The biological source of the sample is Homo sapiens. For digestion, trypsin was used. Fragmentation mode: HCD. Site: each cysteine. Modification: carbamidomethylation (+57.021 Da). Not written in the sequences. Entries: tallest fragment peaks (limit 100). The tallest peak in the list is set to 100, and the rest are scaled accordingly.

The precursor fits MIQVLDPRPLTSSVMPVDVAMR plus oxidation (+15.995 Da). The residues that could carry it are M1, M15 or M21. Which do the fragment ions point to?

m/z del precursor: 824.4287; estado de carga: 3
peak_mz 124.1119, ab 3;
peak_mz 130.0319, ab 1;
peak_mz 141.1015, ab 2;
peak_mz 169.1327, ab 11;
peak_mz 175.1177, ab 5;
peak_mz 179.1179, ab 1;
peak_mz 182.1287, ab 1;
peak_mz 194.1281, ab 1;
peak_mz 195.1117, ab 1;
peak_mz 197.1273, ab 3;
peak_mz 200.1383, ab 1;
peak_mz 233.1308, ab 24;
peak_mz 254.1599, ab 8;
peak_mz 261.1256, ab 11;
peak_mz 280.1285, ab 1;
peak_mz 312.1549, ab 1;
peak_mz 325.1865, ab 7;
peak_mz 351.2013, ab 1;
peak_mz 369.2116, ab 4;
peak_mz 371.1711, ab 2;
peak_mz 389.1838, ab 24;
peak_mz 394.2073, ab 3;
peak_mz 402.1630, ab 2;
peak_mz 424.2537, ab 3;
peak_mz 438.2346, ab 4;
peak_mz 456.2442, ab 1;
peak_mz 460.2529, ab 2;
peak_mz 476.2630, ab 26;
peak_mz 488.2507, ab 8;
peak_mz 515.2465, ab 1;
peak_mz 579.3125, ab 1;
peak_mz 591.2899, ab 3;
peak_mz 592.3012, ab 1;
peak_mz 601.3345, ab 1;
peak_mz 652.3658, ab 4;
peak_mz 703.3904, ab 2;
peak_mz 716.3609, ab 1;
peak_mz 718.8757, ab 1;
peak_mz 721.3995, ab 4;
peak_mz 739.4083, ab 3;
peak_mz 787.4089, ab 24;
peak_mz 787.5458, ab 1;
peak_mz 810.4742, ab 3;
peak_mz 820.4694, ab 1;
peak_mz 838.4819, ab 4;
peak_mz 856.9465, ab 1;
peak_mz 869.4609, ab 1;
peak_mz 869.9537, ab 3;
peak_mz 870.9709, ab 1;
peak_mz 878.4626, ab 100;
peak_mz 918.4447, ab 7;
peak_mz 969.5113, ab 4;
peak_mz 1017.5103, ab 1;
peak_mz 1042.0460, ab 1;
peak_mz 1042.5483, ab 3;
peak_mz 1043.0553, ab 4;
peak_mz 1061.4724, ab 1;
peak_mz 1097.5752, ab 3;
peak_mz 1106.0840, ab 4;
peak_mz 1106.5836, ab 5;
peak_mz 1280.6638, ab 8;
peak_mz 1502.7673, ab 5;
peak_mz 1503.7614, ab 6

The ions b2 at 261.1256, b3 at 389.1838 and y16++ at 878.4626 fit M1 and not M15. Judged by y4 at 476.2630, y7 at 787.4089 and y16++ at 878.4626, the fit is to M1 and not to M21. M1 is the site: M[Oxidation]IQVLDPRPLTSSVMPVDVAMR.

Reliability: confident, 99%
Peaks accounted for: 175.1177 -> y1, 476.2630 -> y4, 591.2899 -> y5, 787.4089 -> y7, 394.2073 -> y7++, 918.4447 -> y8, 1017.5103 -> y9, 1502.7673 -> y14, 878.4626 -> y16++, 1042.0460 -> y19++, 1106.0840 -> y20++, 261.1256 -> b2, 389.1838 -> b3, 488.2507 -> b4, 601.3345 -> b5, 716.3609 -> b6, 969.5113 -> b8, 869.4609 -> y16-H2O++, 869.9537 -> y16-NH3++, 1097.5752 -> y20-NH3++, 197.1273 -> b2-CH4SO, 325.1865 -> b3-CH4SO, 371.1711 -> b3-H2O, 424.2537 -> b4-CH4SO, 652.3658 -> b6-CH4SO, 718.8757 -> b13-H2O++, 233.1308 -> a2, 460.2529 -> a4, 254.1599 -> internal-PR, 312.1549 -> internal-PVD, 456.2442 -> internal-QVLD, 1042.5483 -> y19++ iso1, 1043.0553 -> y19++ iso2, 1106.5836 -> y20++ iso1, 1503.7614 -> y14 iso1